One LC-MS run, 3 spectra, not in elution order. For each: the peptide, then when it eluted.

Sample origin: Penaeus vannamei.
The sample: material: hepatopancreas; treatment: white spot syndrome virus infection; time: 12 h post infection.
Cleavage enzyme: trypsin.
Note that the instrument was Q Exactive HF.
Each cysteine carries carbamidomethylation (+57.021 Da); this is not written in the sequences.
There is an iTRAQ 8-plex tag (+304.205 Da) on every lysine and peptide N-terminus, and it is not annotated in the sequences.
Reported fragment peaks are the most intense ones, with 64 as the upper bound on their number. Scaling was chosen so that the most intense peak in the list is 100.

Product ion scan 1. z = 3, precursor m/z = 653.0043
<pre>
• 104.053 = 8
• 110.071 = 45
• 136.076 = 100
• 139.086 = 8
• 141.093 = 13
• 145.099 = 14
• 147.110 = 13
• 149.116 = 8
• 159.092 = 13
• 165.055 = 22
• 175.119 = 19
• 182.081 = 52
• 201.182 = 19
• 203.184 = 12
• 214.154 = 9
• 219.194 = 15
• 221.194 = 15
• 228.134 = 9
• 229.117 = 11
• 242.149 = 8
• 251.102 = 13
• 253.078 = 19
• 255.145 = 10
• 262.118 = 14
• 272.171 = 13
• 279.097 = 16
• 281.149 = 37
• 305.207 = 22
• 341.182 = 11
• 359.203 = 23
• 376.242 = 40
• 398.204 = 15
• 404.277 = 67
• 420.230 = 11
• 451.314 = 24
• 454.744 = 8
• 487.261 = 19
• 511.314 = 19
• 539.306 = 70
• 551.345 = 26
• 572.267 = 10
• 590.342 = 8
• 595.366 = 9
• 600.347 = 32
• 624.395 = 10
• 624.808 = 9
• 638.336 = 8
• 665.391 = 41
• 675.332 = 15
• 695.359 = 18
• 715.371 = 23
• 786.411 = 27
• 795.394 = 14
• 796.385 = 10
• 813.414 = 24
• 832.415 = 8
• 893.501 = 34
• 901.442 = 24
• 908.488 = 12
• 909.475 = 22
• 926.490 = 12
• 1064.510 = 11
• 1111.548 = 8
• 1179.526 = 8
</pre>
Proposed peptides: {"VFNLDYDADLQSPR": "99%"}
Annotated peaks: 136.076 -> Imm-Y, 175.119 -> y1, 255.145 -> y2-NH3, 272.171 -> y2, 359.203 -> y3, 404.277 -> b1, 487.261 -> y4, 551.345 -> b2, 600.347 -> y5, 665.391 -> b3, 715.371 -> y6, 786.411 -> y7, 893.501 -> b5, 901.442 -> y8, 1064.510 -> y9, 1179.526 -> y10
Elution time: 49.2 minutes

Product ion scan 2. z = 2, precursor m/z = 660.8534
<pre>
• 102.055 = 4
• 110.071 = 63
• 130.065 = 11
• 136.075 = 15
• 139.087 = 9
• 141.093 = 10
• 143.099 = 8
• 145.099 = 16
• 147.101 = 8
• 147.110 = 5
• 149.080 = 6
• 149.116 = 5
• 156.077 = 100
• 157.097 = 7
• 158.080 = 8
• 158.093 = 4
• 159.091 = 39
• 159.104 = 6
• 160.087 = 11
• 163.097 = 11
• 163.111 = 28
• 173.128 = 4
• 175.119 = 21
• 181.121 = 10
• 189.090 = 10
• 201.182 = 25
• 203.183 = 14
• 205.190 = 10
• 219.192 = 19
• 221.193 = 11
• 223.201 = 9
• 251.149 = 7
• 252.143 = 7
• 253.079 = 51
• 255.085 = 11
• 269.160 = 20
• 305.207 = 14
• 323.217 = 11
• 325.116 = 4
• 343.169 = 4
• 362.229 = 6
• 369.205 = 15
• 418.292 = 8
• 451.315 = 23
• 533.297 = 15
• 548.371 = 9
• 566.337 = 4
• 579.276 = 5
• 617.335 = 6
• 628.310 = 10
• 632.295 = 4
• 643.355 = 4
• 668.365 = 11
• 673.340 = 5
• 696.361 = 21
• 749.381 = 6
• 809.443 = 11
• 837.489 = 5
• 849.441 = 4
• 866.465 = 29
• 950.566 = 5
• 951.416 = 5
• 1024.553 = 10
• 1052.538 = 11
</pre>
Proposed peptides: {"GGNYIGWLH": "99%"}
Annotated peaks: 110.071 -> Imm-H, 136.075 -> Imm-Y, 156.077 -> y1, 159.091 -> Imm-W, 251.149 -> y2-H2O, 269.160 -> y2, 362.229 -> b1, 533.297 -> b3, 668.365 -> a4, 696.361 -> b4, 809.443 -> b5, 849.441 -> b6-NH3, 866.465 -> b6, 1024.553 -> a7, 1052.538 -> b7
Elution time: 44.6 minutes

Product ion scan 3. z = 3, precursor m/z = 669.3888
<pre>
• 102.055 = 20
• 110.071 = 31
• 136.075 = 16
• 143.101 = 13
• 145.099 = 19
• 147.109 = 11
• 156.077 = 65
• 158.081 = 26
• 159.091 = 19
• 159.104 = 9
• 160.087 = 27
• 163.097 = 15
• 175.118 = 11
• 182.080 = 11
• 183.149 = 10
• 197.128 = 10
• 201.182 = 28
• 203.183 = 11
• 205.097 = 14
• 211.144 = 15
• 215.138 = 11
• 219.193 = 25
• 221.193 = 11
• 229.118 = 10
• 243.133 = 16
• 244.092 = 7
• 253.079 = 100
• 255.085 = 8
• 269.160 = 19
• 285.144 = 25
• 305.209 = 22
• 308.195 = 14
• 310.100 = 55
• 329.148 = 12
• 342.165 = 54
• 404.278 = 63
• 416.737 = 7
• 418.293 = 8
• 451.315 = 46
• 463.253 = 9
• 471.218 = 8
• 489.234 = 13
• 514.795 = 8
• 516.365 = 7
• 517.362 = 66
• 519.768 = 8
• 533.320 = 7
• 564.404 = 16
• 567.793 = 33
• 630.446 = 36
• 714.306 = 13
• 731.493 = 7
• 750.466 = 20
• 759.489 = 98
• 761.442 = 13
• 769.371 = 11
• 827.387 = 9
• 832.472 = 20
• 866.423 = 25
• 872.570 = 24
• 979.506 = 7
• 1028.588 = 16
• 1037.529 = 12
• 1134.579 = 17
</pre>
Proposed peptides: {"VLIELPPLINESDLH": "99%"}
Annotated peaks: 102.055 -> Imm-E, 110.071 -> Imm-H, 156.077 -> y1, 269.160 -> y2, 305.209 -> tag ion, 308.195 -> int. LPP, 404.278 -> b1, 471.218 -> y4, 517.362 -> b2, 567.793 -> y10²⁺, 630.446 -> b3, 714.306 -> y6, 731.493 -> a4, 759.489 -> b4, 827.387 -> y7, 872.570 -> b5, 1037.529 -> y9, 1134.579 -> y10
Elution time: 56.1 minutes